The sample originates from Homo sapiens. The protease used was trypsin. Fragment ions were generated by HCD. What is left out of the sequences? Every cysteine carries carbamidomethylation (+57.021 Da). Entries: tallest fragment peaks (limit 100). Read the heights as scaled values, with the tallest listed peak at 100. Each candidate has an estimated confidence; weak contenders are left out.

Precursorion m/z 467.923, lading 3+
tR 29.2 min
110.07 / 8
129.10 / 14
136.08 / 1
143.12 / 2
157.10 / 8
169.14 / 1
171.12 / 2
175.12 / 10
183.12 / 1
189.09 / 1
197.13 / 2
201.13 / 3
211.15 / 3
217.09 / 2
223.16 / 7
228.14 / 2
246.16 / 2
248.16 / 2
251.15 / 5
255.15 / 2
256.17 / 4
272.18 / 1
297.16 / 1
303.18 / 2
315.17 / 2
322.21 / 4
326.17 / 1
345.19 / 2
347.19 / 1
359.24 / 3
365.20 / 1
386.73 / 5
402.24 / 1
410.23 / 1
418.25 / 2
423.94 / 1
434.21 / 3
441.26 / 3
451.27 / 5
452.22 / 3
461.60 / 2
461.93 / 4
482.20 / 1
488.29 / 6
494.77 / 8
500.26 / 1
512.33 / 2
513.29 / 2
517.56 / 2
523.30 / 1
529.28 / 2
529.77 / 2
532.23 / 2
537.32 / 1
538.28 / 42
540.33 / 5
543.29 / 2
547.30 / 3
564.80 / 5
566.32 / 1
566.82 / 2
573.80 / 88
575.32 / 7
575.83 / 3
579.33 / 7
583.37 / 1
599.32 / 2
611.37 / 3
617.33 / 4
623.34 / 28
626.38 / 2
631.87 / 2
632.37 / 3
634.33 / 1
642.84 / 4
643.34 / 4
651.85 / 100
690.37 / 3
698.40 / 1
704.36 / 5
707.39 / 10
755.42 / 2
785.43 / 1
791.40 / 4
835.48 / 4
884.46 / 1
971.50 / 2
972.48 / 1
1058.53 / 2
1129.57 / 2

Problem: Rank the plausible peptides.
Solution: VGVASSEELARQR
Estimated probability: 0.99

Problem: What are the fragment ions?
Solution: y12^2+ (651.85), y10^2+ (573.80), y9^2+ (538.28), y11^2+ (623.34), a2 (129.10), y1 (175.12), y8^2+ (494.77), b2 (157.10), y10-H2O^2+ (564.80), y6^2+ (386.73), b3 (256.17), y12-H2O^2+ (642.84), y5^2+ (322.21), y12-NH3^2+ (643.34), y5-NH3 (626.38), y6-NH3 (755.42), y8-NH3 (971.50), y9-NH3^2+ (529.77), internal VA-CO (143.12), y2 (303.18), internal GVA (228.14), internal VA (171.12), y9-H2O^2+ (529.28), internal SE (217.09), y9-NH3 (1058.53), y10-NH3 (1129.57), internal GVAS (315.17), y7-NH3 (884.46), internal SE-CO (189.09)

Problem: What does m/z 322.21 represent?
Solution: The ion y5^2+ accounts for m/z 322.21: the last 5 residues (LARQR), charge 2+.

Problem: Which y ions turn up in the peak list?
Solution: y1, y2, y5, y6, y8, y9, y10, y11 and y12.

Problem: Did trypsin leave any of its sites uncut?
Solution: Missed after R11; count 1.

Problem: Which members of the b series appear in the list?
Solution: b2 and b3.